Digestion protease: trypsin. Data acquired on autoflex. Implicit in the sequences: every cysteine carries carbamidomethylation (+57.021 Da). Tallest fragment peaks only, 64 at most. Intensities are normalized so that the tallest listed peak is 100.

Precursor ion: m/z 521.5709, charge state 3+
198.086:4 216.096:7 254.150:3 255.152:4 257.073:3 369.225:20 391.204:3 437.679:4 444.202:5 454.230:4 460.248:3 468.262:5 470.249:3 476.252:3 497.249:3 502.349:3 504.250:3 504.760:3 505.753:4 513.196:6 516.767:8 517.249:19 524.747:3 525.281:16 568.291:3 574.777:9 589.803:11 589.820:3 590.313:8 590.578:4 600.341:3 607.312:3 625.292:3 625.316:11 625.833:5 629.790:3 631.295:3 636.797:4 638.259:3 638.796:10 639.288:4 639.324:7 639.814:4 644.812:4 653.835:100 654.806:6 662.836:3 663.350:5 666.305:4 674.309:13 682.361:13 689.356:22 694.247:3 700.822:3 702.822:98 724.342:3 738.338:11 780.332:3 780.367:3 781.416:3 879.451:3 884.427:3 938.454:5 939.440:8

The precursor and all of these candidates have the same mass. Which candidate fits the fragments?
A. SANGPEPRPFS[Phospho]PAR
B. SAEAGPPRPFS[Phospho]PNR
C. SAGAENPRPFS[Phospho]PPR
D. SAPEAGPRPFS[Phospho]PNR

C fits best.

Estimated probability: 99%
Ion assignments: y3 369.23 | y6 780.33 | y8^2+ 517.25 | y10^2+ 638.80 | y11^2+ 674.31 | y12^2+ 702.82 | y13^2+ 738.34 | b3 216.10 | y6-H3PO4 682.36 | y8-H3PO4^2+ 468.26 | y9-H3PO4^2+ 525.28 | y10-H3PO4^2+ 589.80 | y10-H2O^2+ 629.79 | y11-H3PO4^2+ 625.32 | y12-H3PO4^2+ 653.84 | y13-H3PO4^2+ 689.36 | b3-H2O 198.09 | b6-NH3 513.20